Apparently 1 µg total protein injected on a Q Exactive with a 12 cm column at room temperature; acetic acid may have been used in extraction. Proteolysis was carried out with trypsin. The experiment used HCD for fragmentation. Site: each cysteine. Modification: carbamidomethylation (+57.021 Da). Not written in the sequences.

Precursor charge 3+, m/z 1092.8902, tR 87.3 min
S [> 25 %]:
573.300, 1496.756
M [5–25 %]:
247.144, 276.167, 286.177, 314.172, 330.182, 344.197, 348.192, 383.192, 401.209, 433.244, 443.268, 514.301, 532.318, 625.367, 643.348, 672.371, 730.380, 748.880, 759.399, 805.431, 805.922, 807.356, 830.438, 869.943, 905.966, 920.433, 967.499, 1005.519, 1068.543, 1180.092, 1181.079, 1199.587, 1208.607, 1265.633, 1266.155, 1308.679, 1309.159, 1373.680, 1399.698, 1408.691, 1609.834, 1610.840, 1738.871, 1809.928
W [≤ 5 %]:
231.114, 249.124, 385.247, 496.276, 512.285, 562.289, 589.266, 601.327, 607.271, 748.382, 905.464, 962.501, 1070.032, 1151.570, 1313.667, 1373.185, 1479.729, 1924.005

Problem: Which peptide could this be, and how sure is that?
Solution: {"VFTLAESLGGYESLAELPSIMTHASVPAETR": "99%"}

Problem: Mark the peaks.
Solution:
276.167  y2
573.300  y5
672.371  y6
759.399  y7
830.438  y8
967.499  y9
1068.543  y10
1199.587  y11
1399.698  y13
1496.756  y14
748.880  y14 2+
1609.834  y15
805.431  y15 2+
1738.871  y16
869.943  y16 2+
1809.928  y17
905.464  y17 2+
1005.519  y19 2+
1070.032  y20 2+
1151.570  y21 2+
1180.092  y22 2+
1208.607  y23 2+
1373.185  y26 2+
1408.691  y27 2+
247.144  b2
348.192  b3
532.318  b5
748.382  b7
1479.729  y14-NH3
330.182  b3-H2O
443.268  b4-H2O
514.301  b5-H2O
643.348  b6-H2O
730.380  b7-H2O
231.114  int(FT-H2O)
249.124  int(FT)
286.177  int(TLA)
314.172  int(LAE)
433.244  int(FTLA)
905.966  y17 2+ isotope
1373.680  y26 2+ isotope
1610.840  y15 isotope